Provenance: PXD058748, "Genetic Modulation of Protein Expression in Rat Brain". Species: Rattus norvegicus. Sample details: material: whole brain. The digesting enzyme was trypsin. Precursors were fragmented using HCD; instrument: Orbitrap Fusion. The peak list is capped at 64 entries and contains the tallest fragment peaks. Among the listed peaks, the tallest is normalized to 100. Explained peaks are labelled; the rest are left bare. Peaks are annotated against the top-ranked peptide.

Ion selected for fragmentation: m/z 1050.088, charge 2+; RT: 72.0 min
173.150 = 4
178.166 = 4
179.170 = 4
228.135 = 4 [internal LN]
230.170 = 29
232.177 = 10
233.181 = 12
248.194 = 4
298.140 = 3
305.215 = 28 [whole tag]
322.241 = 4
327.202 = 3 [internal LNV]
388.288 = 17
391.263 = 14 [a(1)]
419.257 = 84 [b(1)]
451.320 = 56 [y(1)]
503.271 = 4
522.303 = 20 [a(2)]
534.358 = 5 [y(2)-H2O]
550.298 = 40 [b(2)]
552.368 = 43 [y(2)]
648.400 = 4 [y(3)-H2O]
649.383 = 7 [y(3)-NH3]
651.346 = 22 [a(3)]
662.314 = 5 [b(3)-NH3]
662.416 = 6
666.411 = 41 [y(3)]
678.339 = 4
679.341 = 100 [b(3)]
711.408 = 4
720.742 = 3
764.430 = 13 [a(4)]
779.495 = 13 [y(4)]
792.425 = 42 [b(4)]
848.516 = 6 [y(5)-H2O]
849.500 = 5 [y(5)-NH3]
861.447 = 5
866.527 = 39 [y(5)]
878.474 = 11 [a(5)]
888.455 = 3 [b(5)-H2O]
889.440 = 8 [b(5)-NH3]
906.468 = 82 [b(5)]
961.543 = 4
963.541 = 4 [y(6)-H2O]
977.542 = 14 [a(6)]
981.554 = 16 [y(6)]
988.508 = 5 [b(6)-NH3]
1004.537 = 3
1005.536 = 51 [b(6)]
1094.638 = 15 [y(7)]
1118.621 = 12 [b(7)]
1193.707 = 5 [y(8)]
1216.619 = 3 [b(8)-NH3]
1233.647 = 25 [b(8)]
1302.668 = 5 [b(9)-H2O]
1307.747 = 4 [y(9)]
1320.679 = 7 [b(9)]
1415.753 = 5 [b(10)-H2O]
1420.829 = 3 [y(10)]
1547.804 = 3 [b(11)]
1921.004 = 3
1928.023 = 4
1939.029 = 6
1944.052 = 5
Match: [+304.2071]-NMELNVLDSLNTK[+304.2071] (very high, 99%)
Molecular formula: C78[13C]14H157N19[15N]4O29S
Intensity explained: 86%
Bond coverage: 12 of 12
From protein: AP-3 complex subunit delta-1 (Ap3d1, F7F0K5)
Species: Rattus norvegicus
Residues whose order the peaks leave open: none